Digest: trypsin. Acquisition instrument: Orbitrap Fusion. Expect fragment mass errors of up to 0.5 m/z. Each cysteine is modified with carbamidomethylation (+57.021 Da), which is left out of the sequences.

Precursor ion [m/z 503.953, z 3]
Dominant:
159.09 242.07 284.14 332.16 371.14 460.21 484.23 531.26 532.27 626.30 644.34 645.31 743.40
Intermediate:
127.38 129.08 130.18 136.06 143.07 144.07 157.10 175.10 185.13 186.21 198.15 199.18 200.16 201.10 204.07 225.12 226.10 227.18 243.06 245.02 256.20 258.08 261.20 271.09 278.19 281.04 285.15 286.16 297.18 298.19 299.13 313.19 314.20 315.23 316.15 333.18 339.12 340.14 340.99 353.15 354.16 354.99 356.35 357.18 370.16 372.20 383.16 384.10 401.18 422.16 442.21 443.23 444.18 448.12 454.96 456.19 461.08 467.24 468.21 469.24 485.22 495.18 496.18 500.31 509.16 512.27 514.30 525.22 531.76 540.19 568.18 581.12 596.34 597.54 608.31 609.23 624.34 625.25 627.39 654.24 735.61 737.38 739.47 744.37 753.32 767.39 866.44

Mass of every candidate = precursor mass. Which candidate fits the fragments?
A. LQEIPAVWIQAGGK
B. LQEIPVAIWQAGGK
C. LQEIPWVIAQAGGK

C, which is LQEIPWVIAQAGGK. For the b and y ions, the match counts are 8 for A, 8 for B and 13 for C.

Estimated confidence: 99%
Annotated peaks: 204.07 is y2 | 261.20 is y3 | 332.16 is y4 | 460.21 is y5 | 531.26 is y6 | 644.34 is y7 | 743.40 is y8 | 242.07 is b2 | 371.14 is b3 | 484.23 is b4 | 767.39 is b6 | 866.44 is b7 | 129.08 is y1-18 | 442.21 is y5-18 | 443.23 is y5-17 | 225.12 is b2-17 | 353.15 is b3-18 | 354.16 is b3-17 | 467.24 is b4-17 | 159.09 is immonium W | 461.08 is y5 isotope | 485.22 is b4 isotope | 645.31 is y7 isotope | 744.37 is y8 isotope